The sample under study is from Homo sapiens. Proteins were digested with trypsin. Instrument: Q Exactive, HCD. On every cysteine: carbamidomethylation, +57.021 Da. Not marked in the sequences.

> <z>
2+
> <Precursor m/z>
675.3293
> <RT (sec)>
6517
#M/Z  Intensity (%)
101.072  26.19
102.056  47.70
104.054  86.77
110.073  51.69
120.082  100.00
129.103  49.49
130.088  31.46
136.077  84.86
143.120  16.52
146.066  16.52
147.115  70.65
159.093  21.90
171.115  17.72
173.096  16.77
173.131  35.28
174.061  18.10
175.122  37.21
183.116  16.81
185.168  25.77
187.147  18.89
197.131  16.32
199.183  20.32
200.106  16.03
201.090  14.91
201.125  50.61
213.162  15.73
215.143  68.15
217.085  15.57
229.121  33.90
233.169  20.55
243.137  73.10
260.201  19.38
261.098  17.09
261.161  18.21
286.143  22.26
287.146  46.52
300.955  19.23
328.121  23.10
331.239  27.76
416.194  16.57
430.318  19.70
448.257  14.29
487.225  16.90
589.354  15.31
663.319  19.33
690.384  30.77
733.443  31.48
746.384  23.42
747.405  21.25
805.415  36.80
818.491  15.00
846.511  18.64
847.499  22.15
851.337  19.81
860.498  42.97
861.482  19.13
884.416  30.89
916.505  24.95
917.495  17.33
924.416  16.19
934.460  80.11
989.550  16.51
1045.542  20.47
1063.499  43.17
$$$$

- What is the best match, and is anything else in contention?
  [+42.0106]-MLEEDMEVAIK
P(correct): 0.99
Alternatives: none found

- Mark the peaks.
  m/z 147.115: y_1
m/z 260.201: y_2
m/z 331.239: y_3
m/z 690.384: y_6
m/z 805.415: y_7
m/z 934.460: y_8
m/z 1063.499: y_9
m/z 174.061: b_1
m/z 287.146: b_2
m/z 416.194: b_3
m/z 129.103: y_1-H2O
m/z 130.088: y_1-NH3
m/z 146.066: a_1
m/z 102.056: imm(E)
m/z 104.054: imm(M)

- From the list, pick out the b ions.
  b1, b2 and b3.

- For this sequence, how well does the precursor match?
  Calculated m/z: 675.3200; error: +13.8 ppm.